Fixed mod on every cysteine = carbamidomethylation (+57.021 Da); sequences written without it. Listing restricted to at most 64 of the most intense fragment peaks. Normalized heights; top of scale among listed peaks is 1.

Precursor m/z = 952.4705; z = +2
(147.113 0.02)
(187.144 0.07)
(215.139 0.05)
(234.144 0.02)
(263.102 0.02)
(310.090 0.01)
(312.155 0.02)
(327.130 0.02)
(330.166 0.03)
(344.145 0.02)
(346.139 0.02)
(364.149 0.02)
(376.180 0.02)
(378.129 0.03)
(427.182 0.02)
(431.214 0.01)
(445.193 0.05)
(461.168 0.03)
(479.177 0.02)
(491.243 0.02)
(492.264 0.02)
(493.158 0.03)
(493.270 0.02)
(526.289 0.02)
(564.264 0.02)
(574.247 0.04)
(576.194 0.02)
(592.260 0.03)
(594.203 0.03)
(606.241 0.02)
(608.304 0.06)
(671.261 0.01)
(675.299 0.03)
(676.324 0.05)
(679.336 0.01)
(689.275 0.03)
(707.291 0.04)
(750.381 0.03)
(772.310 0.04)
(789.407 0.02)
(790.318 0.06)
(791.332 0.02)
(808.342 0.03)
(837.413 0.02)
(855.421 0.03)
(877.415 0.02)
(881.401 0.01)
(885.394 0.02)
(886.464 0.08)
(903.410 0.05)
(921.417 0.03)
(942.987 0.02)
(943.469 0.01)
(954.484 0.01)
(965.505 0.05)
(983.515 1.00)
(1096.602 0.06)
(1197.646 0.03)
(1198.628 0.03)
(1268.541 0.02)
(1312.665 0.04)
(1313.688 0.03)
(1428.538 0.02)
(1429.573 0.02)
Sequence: TLDDFDTLPPLGQDAASK
Reliability: near certain
Mods: none
Chemical formula: C83H130N20O31
Theoretical neutral mass: 1902.9211 Da
Precursor mass error: +2.8 ppm
Source protein: Talin-1 (TLN1, Q9Y490)
Residues: 512-529
Taxon: Homo sapiens
Observed mass: 1902.926 Da
Labelled peaks: 147.113 = y1 | 187.144 = a2 | 215.139 = b2 | 234.144 = y2 | 263.102 = int DF | 312.155 = b3-H2O | 330.166 = b3 | 344.145 = int LDD | 346.139 = int FDT-H2O | 364.149 = int FDT | 378.129 = int DDF | 427.182 = b4-H2O | 445.193 = b4 | 479.177 = int DFDT | 491.243 = y5 | 492.264 = y10^2+ | 493.158 = int DDFD | 564.264 = a5 | 574.247 = b5-H2O | 592.260 = b5 | 608.304 = int PPLGQD | 676.324 = y7 | 689.275 = b6-H2O | 707.291 = b6 | 789.407 = y8 | 790.318 = b7-H2O | 808.342 = b7 | 886.464 = y9 | 903.410 = b8-H2O | 921.417 = b8 | 943.469 = parent-H2O^2+ | 965.505 = y10-H2O | 983.515 = y10 | 1096.602 = y11 | 1197.646 = y12 | 1312.665 = y13

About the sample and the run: Source species: Homo sapiens. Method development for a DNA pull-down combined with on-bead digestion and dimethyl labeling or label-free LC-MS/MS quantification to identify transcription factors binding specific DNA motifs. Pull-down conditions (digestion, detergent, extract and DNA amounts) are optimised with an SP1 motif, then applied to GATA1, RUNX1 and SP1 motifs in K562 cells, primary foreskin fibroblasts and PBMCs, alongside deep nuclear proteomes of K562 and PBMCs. The spectra were recorded with HCD fragmentation.